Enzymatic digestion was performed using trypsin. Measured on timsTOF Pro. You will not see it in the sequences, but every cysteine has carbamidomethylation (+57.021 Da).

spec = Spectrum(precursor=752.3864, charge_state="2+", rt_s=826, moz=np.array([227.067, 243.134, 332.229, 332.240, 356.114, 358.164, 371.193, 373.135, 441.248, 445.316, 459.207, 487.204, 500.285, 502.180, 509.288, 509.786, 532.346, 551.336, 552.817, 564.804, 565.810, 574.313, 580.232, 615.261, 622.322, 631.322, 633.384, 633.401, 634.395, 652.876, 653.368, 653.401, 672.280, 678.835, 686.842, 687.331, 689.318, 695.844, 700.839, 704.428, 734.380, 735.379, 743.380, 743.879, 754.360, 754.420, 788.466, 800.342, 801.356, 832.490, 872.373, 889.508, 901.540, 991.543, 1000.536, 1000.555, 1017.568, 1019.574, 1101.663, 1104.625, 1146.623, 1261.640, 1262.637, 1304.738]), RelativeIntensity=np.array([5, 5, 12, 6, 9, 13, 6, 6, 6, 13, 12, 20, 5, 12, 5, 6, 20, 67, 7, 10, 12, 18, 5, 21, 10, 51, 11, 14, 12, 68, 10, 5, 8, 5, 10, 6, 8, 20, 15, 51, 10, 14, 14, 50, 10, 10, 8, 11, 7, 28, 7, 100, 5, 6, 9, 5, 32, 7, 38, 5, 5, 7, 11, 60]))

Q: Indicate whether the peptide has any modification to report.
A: No, there is none to report.

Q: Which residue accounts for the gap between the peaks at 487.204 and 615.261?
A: Gap 128.057: glutamine (Q), residue mass 128.059.

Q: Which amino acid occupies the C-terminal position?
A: Lysine, symbol K.

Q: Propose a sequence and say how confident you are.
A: LEDEQGQATSLGKK
Estimated confidence: 0.99

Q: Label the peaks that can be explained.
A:
y9: 889.508
y12 2+: 631.322
y7: 704.428
precursor-NH3 2+: 743.879
y10: 1017.568
y8: 832.490
b5: 615.261
y13 2+: 695.844
y5: 532.346
b4: 487.204
precursor-H2O 2+: 743.380
y4: 445.316
b3: 358.164
y3: 332.229
a4: 459.207
int EDEQ: 502.180
b7: 800.342
y13-H2O 2+: 686.842
y12-H2O 2+: 622.322
y11-H2O 2+: 564.804
y10-NH3: 1000.536
b6: 672.280
y12: 1261.640
y13-NH3 2+: 687.331
y10 2+ M+1: 509.786
int DEQ: 373.135
y11: 1146.623
y10-H2O 2+: 500.285
b2: 243.134
y10 2+: 509.288

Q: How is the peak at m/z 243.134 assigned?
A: m/z 243.134 is assigned as b2, that is, the first 2 residues (LE), charge 1+.

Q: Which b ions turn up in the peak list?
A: b2, b3, b4, b5, b6 and b7.

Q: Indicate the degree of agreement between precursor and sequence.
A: The calculated m/z comes out at 752.3861, for an error of +0.4 ppm.